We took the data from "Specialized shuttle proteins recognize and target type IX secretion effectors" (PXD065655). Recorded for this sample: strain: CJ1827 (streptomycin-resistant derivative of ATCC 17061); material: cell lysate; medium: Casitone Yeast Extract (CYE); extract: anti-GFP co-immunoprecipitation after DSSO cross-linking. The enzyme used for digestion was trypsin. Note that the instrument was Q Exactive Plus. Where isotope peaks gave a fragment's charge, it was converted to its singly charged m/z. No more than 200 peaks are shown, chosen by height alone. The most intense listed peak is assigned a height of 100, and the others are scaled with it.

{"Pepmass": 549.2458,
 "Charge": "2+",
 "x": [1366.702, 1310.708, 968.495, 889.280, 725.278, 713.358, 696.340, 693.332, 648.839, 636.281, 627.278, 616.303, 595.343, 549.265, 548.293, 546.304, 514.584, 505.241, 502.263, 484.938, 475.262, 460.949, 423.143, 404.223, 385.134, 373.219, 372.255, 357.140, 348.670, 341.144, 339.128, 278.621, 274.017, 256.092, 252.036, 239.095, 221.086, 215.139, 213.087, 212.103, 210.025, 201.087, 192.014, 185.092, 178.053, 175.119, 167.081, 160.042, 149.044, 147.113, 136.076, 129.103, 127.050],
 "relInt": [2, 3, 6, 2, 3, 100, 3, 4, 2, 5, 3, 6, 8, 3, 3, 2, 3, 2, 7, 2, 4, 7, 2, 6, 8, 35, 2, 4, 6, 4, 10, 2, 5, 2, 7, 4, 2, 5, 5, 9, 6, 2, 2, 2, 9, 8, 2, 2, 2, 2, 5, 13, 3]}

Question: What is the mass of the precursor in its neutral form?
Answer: With 1.00728 as the proton mass, (m/z − 1.00728) × 2 = 1096.477 Da.

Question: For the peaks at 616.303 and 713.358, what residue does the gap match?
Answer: Gap of 97.055 observed, consistent with residue mass 97.053 for proline (P).

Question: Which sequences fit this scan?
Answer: (pyro)-QTGDPNEPTR
Confidence in the match: 99%
Other possibilities: n/a

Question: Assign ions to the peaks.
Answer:
175.119	y1
373.219	y3
502.263	y4
616.303	y5
713.358	y6
213.087	b2
385.134	b4
725.278	b7
348.670	y6-NH3(2+)
185.092	a2
357.140	a4
212.103	internal PN
341.144	internal PNE